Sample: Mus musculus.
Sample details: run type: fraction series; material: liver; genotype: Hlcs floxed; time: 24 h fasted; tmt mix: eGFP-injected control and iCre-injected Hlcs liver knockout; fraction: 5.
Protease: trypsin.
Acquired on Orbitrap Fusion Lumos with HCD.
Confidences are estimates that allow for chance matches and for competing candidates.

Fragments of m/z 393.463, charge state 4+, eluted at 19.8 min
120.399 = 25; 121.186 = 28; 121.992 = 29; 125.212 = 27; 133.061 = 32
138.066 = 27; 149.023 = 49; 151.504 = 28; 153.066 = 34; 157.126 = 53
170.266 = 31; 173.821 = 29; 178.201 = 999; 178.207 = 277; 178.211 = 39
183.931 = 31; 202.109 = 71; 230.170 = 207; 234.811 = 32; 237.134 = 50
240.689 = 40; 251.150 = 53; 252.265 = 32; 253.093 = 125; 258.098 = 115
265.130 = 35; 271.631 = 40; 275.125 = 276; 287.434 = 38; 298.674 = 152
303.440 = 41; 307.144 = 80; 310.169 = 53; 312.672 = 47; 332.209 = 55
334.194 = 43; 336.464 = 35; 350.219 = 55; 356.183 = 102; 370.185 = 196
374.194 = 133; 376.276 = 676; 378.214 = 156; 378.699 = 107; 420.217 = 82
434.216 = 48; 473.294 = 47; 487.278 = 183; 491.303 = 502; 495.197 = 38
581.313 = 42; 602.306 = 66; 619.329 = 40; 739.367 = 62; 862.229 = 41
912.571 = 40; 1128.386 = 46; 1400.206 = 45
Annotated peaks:
376.28	y1
491.30	y2
275.13	b2
138.07	b2++
374.19	b3
487.28	b4
312.67	b5++
739.37	b6
370.19	b6++
434.22	b7++
473.29	y2-H2O
356.18	b3-H2O
350.22	HVL internal
495.20	HDQN internal
230.17	cleaved tag
Assignment: HHVLHDQNVDK[TMT6plex] [0.99]
Modifications: a TMT 6/10/11-plex tag on K11 | Calculated mass: 1569.8215 Da | Matched intensity: 43% | Bonds covered: 8 of 10 | From protein: 2-oxoglutarate dehydrogenase complex component E1 (Ogdh, Q60597) | Location: 687-697 | Organism: Mus musculus | Neutral mass: 1569.823 Da